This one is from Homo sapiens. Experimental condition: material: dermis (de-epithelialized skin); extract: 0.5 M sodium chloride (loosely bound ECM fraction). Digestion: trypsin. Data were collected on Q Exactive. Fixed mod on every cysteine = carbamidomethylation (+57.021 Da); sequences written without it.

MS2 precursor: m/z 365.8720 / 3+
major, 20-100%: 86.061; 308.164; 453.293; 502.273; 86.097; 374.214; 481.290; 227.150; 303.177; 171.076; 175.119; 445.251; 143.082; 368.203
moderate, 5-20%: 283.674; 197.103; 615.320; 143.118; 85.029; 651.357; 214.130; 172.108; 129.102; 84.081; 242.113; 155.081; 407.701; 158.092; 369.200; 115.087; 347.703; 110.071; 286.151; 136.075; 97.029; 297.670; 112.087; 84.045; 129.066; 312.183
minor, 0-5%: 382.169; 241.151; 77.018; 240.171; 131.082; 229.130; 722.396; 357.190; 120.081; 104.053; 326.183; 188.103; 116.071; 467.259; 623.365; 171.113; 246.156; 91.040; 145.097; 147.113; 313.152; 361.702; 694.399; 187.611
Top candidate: GRPGLP[Oxidation]GAAGAR [probable]
PTMs: oxidation on P6
Formula: C45H78N18O14
Calculated monoisotopic mass: 1094.5945 Da
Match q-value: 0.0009
Source protein: Collagen alpha-1(III) chain (COL3A1, P02461)
Residues: 309-320
Observed mass: 1094.594 Da
Order not shown by the fragments: G1-R2, P3-G4
Peak labels: y1 +R = 175.119; y2 +A = 246.156; y3 +G = 303.177; y4 +A = 374.214; y4^2 = 187.611; y5 +A = 445.251; y6 +G = 502.273; y7 +P[Oxidation] = 615.320; y7^2 = 308.164; b2 +GR = 214.130; b4 +PG = 368.203; b5 +L = 481.290; b5^2 = 241.151; b6^2 +P[Oxidation] = 297.670; b7 +G = 651.357; b7^2 = 326.183; b8 +A = 722.396; b8^2 = 361.702; y1-17 = 158.092; y2-17 = 229.130; y3-17 = 286.151; y4-17 = 357.190; b2-17 = 197.103; a5 = 453.293; a7 = 623.365; a8 = 694.399; internal-AA-28 = 115.087; internal-GA = 129.066; internal-AA = 143.082; internal-GL-28 = 143.118; internal-PG = 155.081; internal-P[Oxidation]G = 171.076; internal-GL = 171.113; internal-P[Oxidation]GA = 242.113; internal-P[Oxidation]GAA = 313.152; imm(L/I) = 86.097; imm(R-17) = 112.087